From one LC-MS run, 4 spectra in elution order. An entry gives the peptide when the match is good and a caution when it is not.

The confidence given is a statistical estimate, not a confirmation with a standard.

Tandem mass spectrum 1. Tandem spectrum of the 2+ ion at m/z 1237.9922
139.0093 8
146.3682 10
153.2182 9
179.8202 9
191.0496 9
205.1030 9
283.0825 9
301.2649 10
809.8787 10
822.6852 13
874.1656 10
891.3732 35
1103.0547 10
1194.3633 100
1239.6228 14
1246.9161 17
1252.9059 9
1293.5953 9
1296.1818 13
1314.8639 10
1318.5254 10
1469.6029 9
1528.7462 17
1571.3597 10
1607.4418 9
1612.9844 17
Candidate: no peptide assigned

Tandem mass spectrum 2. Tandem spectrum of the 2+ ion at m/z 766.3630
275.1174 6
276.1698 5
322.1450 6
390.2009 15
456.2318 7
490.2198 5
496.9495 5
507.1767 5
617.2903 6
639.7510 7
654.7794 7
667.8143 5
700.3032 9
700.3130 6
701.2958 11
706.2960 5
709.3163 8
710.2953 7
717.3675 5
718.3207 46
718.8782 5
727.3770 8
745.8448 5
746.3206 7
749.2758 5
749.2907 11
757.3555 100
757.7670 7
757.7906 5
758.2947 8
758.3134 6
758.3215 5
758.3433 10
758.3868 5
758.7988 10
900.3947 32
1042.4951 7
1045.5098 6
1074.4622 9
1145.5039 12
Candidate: RTTY[Phospho]LVLDEADR
Confidence in the match: very low, 35%
Other possibilities: RTT[Phospho]YLVLDEADR (very low, 15%); RT[Phospho]TYLVLDEADR (very low, 15%)
The peaks do not settle the modification site.
Peak annotations, assuming the first: 490.2198 -> y(4), 1042.4951 -> b(8), 700.3130 -> y(6)-H2O, 717.3675 -> parent-H3PO4++, 757.3555 -> parent-H2O++

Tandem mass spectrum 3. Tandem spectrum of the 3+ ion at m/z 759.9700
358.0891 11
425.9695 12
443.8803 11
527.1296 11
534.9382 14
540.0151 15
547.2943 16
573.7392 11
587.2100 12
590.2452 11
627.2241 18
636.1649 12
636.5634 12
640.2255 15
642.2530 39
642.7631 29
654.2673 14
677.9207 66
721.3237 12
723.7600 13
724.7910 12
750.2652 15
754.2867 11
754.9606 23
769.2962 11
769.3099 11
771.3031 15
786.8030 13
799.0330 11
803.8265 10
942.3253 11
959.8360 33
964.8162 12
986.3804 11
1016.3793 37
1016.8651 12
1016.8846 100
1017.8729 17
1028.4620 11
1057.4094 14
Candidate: FVINYDY[Phospho]PNSSEDY[Phospho]VHR
Confidence in the match: low, 60%
Other possibilities: FVINY[Phospho]DYPNSSEDY[Phospho]VHR (very low, 30%)
The peaks do not settle the modification site.
Protein's organism: Homo sapiens
Peak annotations, assuming the first: 654.2673 -> y(4), 769.2962 -> y(5), 642.2530 -> y(10)++, 959.8360 -> y(14)++, 640.2255 -> y(14)+++, 1016.3793 -> y(15)++, 677.9207 -> y(15)+++, 1057.4094 -> y(16)-NH3++, 754.2867 -> parent-NH3+++, 636.1649 -> internal-NYDY[Phospho]

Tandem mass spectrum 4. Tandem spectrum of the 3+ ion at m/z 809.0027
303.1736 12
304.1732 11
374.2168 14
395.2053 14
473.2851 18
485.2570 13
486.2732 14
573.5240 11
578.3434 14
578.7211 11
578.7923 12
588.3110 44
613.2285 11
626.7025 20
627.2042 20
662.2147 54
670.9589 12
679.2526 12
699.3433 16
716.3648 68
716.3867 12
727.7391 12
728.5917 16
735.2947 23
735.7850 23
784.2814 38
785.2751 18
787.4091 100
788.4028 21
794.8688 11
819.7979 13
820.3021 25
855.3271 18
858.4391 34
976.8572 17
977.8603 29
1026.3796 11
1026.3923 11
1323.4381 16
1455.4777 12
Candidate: ADRDESS[Phospho]PY[Phospho]AAMLAAQDVAQR
Confidence in the match: low, 55%
Other possibilities: ADRDES[Phospho]S[Phospho]PYAAMLAAQDVAQR (very low, 25%); ADRDES[Phospho]SPY[Phospho]AAMLAAQDVAQR (very low, 15%)
The peaks do not settle the modification site.
Protein's organism: Homo sapiens
Peak annotations, assuming the first: 303.1736 -> y(2), 374.2168 -> y(3), 473.2851 -> y(4), 588.3110 -> y(5), 716.3648 -> y(6), 787.4091 -> y(7), 858.4391 -> y(8), 486.2732 -> y(9)++, 626.7025 -> b(10)++, 1323.4381 -> b(11), 662.2147 -> b(11)++, 727.7391 -> b(12)++, 784.2814 -> b(13)++, 819.7979 -> b(14)++, 855.3271 -> b(15)++, 976.8572 -> b(17)++, 1026.3923 -> b(18)++, 699.3433 -> y(6)-NH3, 578.7923 -> y(11)-NH3++, 613.2285 -> b(11)-H3PO4++, 735.2947 -> b(13)-H3PO4++, 627.2042 -> b(10)++ M+1, 820.3021 -> b(14)++ M+1

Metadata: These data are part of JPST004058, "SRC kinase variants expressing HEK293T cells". Species of origin: Homo sapiens. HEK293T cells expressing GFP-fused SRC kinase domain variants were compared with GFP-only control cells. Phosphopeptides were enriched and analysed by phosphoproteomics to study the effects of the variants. The protein sample was treated with trypsin for digestion.